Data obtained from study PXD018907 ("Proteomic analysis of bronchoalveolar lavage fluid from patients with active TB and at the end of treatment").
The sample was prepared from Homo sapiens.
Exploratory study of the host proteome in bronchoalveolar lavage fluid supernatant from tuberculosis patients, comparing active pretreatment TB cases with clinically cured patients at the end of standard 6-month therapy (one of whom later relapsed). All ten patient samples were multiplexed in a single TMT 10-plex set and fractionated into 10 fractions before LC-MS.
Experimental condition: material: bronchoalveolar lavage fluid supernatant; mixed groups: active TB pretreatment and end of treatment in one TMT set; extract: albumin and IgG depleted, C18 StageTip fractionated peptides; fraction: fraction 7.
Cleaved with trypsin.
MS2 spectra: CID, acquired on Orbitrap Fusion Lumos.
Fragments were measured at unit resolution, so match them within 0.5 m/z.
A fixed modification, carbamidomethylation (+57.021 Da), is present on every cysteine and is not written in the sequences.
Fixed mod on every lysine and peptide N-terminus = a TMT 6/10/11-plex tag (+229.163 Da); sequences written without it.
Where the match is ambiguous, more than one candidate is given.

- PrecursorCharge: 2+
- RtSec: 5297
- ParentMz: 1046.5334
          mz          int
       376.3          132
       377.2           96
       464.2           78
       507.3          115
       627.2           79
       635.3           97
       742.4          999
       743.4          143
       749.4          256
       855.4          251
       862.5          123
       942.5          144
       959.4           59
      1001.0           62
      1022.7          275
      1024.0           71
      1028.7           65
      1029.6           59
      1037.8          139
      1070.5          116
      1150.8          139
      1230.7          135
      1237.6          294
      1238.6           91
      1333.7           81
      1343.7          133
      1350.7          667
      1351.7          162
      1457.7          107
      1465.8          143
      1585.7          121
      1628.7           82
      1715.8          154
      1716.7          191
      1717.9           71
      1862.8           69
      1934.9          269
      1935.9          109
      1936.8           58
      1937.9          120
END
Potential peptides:
  FSYDLSQCINQMK (0.99)
Monoisotopic mass: 2091.0535 Da
Matched intensity: 86%
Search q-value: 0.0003
Order not shown by the fragments: none
Identified fragments:
  376.3 y1+
  377.2 b1+
  464.2 b2+
  507.3 y2+
  627.2 b3+
  635.3 y3+
  742.4 b4+
  743.4 b4+ isotope
  749.4 y4+
  855.4 b5+
  862.5 y5+
  942.5 b6+
  1022.7 y6+
  1037.8 prec-H2O++
  1070.5 b7+
  1150.8 y7+
  1230.7 b8+
  1237.6 y8+
  1238.6 y8+ isotope
  1333.7 y9-NH3+
  1343.7 b9+
  1350.7 y9+
  1351.7 y9+ isotope
  1457.7 b10+
  1465.8 y10+
  1585.7 b11+
  1628.7 y11+
  1715.8 y12+
  1716.7 b12+
  1717.9 b12+ isotope